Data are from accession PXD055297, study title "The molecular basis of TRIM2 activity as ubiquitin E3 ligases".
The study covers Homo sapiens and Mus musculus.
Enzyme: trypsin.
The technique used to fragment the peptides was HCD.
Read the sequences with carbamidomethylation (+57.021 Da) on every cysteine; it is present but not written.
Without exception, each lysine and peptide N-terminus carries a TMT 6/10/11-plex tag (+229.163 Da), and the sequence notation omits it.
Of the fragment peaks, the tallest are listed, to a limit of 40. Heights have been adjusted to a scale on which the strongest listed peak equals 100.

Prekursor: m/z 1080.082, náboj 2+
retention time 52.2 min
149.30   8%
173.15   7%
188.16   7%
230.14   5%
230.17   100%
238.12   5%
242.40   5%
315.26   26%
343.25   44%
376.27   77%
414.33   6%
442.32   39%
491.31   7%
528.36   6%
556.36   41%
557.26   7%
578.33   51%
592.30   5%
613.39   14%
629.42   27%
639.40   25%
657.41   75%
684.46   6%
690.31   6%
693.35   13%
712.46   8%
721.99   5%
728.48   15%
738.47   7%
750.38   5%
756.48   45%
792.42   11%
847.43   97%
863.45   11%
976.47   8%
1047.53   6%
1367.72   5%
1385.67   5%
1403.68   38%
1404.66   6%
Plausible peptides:
* LVNTVPSATAEPGDSDK [99%]
Mods: only the fixed ones
Explained intensity: 85%
Cleavages seen: 11 of 16
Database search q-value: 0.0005
From protein: Probable cysteine--tRNA ligase, mitochondrial (Cars2, Q8BYM8)
Protein positions: 192-208
Species: Mus musculus
Stretches of unproven order: P6-A10, G13-D14
Explained peaks: intact tag 230.17; a(1) 315.26; b(1) 343.25; y(1) 376.27; a(2) 414.33; b(2) 442.32; y(2) 491.31; b(3) 556.36; y(3) 578.33; a(4) 629.42; b(4)-H2O 639.40; b(4) 657.41; y(12)-H2O++ 693.35; a(5) 728.48; b(5)-H2O 738.47; y(5) 750.38; b(5) 756.48; y(6) 847.43; y(7) 976.47; y(12)-H2O 1385.67; y(12) 1403.68